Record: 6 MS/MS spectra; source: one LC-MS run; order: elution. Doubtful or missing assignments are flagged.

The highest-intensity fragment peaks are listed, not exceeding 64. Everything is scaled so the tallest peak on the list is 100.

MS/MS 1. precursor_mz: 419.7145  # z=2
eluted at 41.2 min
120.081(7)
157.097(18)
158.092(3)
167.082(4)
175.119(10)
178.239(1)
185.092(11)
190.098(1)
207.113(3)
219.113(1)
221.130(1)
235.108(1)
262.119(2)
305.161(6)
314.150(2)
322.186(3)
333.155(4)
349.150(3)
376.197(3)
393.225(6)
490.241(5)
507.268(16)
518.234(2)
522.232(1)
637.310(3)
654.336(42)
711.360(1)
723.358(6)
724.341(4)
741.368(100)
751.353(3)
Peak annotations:
ion	m/z
y1 +R	175.119
y2 +F	322.186
y3 +A	393.225
y4 +N	507.268
y5 +F	654.336
y6 +S	741.368
b2 +PS	185.092
y1-NH3	158.092
y2-NH3	305.161
y3-NH3	376.197
y4-NH3	490.241
y5-NH3	637.310
y6-H2O	723.358
y6-NH3	724.341
b2-H2O	167.082
b3-H2O	314.150
a2	157.097
int(SF-CO)	207.113
int(AF)	219.113
int(SF)	235.108
int(FN)	262.119
int(FNA)	333.155
int(SFN)	349.150
imm(F)	120.081
ID: PSFNAFR, 0.99
Backbone bonds with an ion: 6 of 6

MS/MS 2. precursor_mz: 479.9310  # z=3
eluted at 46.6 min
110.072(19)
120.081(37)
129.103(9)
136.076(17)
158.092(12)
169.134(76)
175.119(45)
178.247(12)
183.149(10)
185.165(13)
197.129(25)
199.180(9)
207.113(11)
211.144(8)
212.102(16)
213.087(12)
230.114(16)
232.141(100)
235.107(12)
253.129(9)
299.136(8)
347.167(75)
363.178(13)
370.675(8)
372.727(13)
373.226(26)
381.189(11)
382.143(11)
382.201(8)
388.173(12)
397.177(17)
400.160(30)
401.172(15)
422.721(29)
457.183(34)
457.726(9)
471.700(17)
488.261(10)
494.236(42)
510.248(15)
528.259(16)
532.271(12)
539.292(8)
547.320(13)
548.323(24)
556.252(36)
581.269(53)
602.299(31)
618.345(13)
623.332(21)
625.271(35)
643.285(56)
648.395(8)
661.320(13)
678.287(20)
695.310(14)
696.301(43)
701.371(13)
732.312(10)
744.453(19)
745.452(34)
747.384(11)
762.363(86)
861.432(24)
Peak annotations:
ion	m/z
y1 +R	175.119
y4 +GQQ	488.261
y5 +N	602.299
y6 +V	701.371
b4	510.248
b5 +L	623.332
y1-NH3	158.092
imm(H)	110.072
ID: MHLQLLVNGQQR via the M+1 peak, 0.80; or anything else, 0.20

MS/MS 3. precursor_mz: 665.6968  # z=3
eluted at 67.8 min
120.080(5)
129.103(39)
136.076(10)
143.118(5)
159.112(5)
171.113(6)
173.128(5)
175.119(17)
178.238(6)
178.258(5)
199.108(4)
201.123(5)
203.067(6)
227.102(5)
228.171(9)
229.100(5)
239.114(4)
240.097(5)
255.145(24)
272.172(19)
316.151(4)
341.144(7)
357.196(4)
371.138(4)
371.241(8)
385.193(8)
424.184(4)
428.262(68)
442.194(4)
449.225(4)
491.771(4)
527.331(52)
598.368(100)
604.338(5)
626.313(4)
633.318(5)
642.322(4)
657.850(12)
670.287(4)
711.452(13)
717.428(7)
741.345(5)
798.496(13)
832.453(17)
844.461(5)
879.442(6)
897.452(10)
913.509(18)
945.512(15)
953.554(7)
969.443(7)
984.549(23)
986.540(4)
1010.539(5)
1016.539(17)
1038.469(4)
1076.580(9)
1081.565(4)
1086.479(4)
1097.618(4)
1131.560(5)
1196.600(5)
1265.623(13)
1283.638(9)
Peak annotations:
ion	m/z
y1 +R	175.119
y2 +P	272.172
y3 +V	371.241
y4 +G	428.262
y5 +V	527.331
y6 +A	598.368
y7 +I	711.452
y9 +DS	913.509
y10 +A	984.549
b2 +VK	228.171
b8	897.452
b8++	449.225
b9 +L	1010.539
b10 +A	1081.565
b11 +D	1196.600
b12 +S	1283.638
b12++	642.322
y2-NH3	255.145
b8-H2O	879.442
b12-H2O	1265.623
b12-H2O++	633.318
int(AV-CO)	143.118
int(AV)	171.113
int(SI-CO)	173.128
int(PE-CO)	199.108
int(SI)	201.123
int(DS)	203.067
int(PE)	227.102
int(PM)	229.100
int(DSI)	316.151
int(PEN)	341.144
int(KPM)	357.196
int(PENT)	442.194
int(PENTLA)	626.313
int(PMPENT)	670.287
ID: VKPMPENTLADSIAVGVPR via the M+1 peak, 0.98
Backbone bonds with an ion: 12 of 18

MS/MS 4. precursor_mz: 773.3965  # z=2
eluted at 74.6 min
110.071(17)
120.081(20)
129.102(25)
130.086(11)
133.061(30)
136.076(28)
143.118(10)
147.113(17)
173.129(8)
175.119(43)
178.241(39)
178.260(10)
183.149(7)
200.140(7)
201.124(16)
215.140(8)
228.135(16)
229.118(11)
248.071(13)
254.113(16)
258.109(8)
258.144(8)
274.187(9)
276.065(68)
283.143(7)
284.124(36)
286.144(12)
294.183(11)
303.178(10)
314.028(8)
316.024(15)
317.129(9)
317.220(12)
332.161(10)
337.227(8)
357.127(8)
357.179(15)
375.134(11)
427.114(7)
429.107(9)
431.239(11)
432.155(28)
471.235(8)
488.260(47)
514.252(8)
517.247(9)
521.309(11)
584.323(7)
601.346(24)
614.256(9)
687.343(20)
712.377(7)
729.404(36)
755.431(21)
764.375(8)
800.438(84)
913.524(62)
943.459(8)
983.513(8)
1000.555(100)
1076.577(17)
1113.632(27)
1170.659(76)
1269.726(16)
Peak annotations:
ion	m/z
y1 +R	175.119
y2 +Q	303.178
y3 +Q	431.239
y4 +G	488.260
y5 +I	601.346
y6 +Q	729.404
y7 +A	800.438
y8 +L	913.524
y9 +S	1000.555
y10 +L	1113.632
y11 +G	1170.659
y12 +V	1269.726
b2 +DC(cam)	276.065
b3 +V	375.134
b4 +G	432.155
y4-NH3	471.235
y6-NH3	712.377
b3-H2O	357.127
b6-H2O	614.256
a2	248.071
int(LS-CO)	173.129
int(LS)	201.124
int(GLS)	258.144
int(C(cam)VG)	317.129
ID: DC(cam)VGLSLAQIGQQR via the M+1 peak, 0.99
Backbone bonds with an ion: 12 of 13

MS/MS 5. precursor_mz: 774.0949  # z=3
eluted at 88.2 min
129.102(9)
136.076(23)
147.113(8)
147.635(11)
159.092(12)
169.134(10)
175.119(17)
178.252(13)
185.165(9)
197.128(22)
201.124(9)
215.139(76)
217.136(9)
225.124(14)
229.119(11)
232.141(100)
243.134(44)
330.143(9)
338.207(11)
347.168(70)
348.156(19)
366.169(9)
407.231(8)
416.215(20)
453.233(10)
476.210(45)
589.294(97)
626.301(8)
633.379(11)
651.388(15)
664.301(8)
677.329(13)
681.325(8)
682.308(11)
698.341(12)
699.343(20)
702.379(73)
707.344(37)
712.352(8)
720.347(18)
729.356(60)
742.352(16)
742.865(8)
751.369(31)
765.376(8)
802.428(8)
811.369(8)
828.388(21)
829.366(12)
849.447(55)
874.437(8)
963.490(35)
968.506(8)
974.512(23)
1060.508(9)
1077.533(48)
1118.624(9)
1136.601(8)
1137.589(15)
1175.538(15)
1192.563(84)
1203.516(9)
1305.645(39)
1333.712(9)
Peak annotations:
ion	m/z
y1 +K	147.113
y8	802.428
y10 +TA	974.512
b6	651.388
b11	1118.624
y1-H2O	129.102
y2-NH3	201.124
b6-H2O	633.379
ID: HLTVTVPVVDGQVTAGVEADLAK via the M+1 peak, 0.40; or LRGLSGEQVHVDAAAVRTAITR, 0.15; or anything else, 0.45
The evidence is split between these peptides.

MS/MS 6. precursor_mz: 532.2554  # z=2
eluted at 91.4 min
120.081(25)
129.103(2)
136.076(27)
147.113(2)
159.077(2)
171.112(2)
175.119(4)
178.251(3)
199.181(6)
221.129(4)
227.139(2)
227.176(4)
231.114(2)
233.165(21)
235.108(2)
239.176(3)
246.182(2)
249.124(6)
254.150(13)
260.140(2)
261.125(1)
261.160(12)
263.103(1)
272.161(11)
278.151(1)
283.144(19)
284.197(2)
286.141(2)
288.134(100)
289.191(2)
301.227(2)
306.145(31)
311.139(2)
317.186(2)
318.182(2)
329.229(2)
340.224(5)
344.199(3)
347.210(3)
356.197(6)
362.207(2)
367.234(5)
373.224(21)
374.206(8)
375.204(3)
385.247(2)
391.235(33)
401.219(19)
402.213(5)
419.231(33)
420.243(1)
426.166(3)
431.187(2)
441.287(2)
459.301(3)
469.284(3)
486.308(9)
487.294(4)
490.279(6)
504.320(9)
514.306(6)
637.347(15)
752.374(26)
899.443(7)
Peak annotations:
ion	m/z
y1 +R	175.119
y4 +APF	490.279
y5 +F	637.347
y6 +D	752.374
y7 +F	899.443
b2 +YF	311.139
b3 +D	426.166
y3-NH3	402.213
a2	283.144
imm(F)	120.081
imm(Y)	136.076
ID: YFDFAPFR via the M+1 peak, 0.85; or anything else, 0.15
Backbone bonds with an ion: 5 of 7

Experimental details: Species: Moorella thermoacetica ATCC 39073. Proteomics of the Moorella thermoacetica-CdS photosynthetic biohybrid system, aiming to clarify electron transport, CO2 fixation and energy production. Recorded for this sample: strain: ATCC 39073. Protein digestion was performed with trypsin. Instrument: Orbitrap Fusion Lumos (fragmentation by HCD).